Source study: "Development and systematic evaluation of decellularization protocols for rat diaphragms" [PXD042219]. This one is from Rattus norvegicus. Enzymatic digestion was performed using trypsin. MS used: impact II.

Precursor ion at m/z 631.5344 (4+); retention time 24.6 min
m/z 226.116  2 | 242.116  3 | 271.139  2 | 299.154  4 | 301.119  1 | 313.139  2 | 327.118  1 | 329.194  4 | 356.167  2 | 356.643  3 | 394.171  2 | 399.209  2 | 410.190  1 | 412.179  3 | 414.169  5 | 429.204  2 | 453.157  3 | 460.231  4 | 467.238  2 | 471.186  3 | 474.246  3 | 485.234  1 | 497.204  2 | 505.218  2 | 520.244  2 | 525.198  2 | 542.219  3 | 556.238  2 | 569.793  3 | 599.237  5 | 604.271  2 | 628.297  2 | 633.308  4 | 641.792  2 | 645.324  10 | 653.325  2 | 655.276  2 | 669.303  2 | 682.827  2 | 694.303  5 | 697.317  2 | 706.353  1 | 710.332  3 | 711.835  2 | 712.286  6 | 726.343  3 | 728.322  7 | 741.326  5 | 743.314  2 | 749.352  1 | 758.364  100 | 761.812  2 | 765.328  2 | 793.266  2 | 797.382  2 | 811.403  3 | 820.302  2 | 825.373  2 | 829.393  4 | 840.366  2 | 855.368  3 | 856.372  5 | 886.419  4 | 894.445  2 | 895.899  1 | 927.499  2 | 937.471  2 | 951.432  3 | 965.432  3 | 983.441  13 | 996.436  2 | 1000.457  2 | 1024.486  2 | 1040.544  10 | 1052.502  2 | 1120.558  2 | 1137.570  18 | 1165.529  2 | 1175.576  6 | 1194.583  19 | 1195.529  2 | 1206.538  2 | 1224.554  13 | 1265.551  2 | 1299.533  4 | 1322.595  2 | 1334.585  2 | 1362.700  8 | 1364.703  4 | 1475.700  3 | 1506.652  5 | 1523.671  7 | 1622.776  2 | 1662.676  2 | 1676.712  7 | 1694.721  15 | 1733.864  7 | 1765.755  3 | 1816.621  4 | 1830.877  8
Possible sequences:
* GDTGPAGP(+15.99)KGEPGSP(+15.99)GENGAP(+15.99)GQMGPR	30%
* GDTGP(+15.99)AGPKGEPGSP(+15.99)GENGAP(+15.99)GQMGPR	10%
Labelled peaks, assuming the first:
242.116,int(AGP(+15.99))
329.194,y3
460.231,y4
471.186,int(P(+15.99)GENG)
542.219,int(P(+15.99)GENGA)
556.238,b7
604.271,b14-17^2
628.297,y6-17
645.324,y6
669.303,b15^2
741.326,y7-17
758.364,y7
797.382,b9
829.393,y8
855.368,y18-17^2
886.419,y9
965.432,b11-18
983.441,b11
1000.457,y10
1206.538,b14-18
1224.554,b14
1506.652,b17-17
1523.671,b17
1676.712,b19-18
1694.721,b19
1765.755,b20